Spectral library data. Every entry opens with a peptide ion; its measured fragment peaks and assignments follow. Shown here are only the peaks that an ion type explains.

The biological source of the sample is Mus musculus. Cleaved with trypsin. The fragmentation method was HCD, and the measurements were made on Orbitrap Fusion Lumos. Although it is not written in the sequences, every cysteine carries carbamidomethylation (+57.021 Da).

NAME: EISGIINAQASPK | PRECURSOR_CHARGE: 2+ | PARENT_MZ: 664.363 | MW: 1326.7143
| mz | Relative intensity | ion |
| --- | --- | --- |
| 129.102 | 26 | y(1)-18 |
| 145.061 | 26 | internal-SG |
| 147.113 | 36 | y(1) |
| 201.123 | 15 | internal-IS |
| 215.139 | 876 | a(2) |
| 225.123 | 109 | b(2)-18 |
| 226.156 | 27 | y(2)-18 |
| 240.135 | 15 | internal-ISG-18 |
| 243.134 | 202 | b(2) |
| 244.165 | 166 | y(2) |
| 258.145 | 122 | internal-ISG |
| 299.170 | 17 | internal-INA |
| 312.156 | 121 | b(3)-18 |
| 314.143 | 15 | internal-NAQ |
| 330.166 | 22 | b(3) |
| 331.198 | 165 | y(3) |
| 369.177 | 216 | b(4)-18 |
| 371.232 | 21 | internal-ISGI |
| 384.225 | 32 | y(4)-18 |
| 385.183 | 28 | internal-NAQA |
| 387.187 | 133 | b(4) |
| 402.234 | 66 | y(4) |
| 414.734 | 17 | y(8)(2+) |
| 472.277 | 81 | a(5) |
| 482.259 | 105 | b(5)-18 |
| 500.270 | 58 | b(5) |
| 512.280 | 17 | y(5)-18 |
| 513.269 | 15 | y(5)-17 |
| 530.294 | 111 | y(5) |
| 601.331 | 155 | y(6) |
| 697.368 | 14 | y(7)-18 |
| 698.346 | 35 | y(7)-17 |
| 715.372 | 566 | y(7) |
| 810.440 | 43 | y(8)-18 |
| 828.458 | 1000 | y(8) |
| 941.541 | 91 | y(9) |
| 981.544 | 17 | y(10)-17 |
| 998.564 | 263 | y(10) |
| 1067.580 | 40 | y(11)-18 |
| 1068.575 | 60 | y(11)-17 |
| 1085.594 | 784 | y(11) |
Match probability: 99%

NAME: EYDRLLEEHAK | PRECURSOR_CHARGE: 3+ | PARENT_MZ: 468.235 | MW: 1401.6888
| mz | Relative intensity | ion |
| --- | --- | --- |
| 129.102 | 127 | y(1)-18 |
| 130.086 | 49 | y(1)-17 |
| 136.076 | 127 | imm Y |
| 147.113 | 94 | y(1) |
| 178.107 | 37 | y(3)(2+) |
| 200.138 | 27 | y(2)-18 |
| 201.123 | 56 | y(2)-17 |
| 209.103 | 89 | internal-HA |
| 218.150 | 145 | y(2) |
| 233.623 | 45 | y(4)-18(2+) |
| 249.097 | 35 | internal-EH-18 |
| 265.117 | 103 | a(2) |
| 267.110 | 82 | internal-EH |
| 272.136 | 28 | internal-DR |
| 273.618 | 179 | b(4)-18(2+) |
| 275.102 | 38 | b(2)-18 |
| 298.146 | 67 | y(5)-18(2+) |
| 307.154 | 22 | y(5)(2+) |
| 320.133 | 24 | internal-EHA-18 |
| 338.146 | 51 | internal-EHA |
| 355.208 | 187 | y(3) |
| 378.140 | 94 | internal-EEH-18 |
| 390.129 | 45 | b(3)-18 |
| 396.152 | 133 | internal-EEH |
| 425.224 | 27 | y(10)(3+) |
| 462.233 | 117 | prec-18(3+) |
| 466.241 | 69 | y(4)-18 |
| 484.250 | 176 | y(4) |
| 498.286 | 100 | y(8)(2+) |
| 546.230 | 1000 | b(4)-18 |
| 546.793 | 37 | y(9)-18(2+) |
| 555.799 | 227 | y(9)(2+) |
| 595.282 | 205 | y(5)-18 |
| 613.293 | 564 | y(5) |
| 628.800 | 49 | b(10)(2+) |
| 637.332 | 128 | y(10)(2+) |
| 659.314 | 606 | b(5)-18 |
| 677.329 | 32 | b(5) |
| 726.375 | 126 | y(6) |
| 772.398 | 172 | b(6)-18 |
| 790.410 | 25 | b(6) |
| 839.457 | 22 | y(7) |
| 901.437 | 69 | b(7)-18 |
| 919.451 | 24 | b(7) |
| 1030.489 | 66 | b(8)-18 |
Match probability: 99%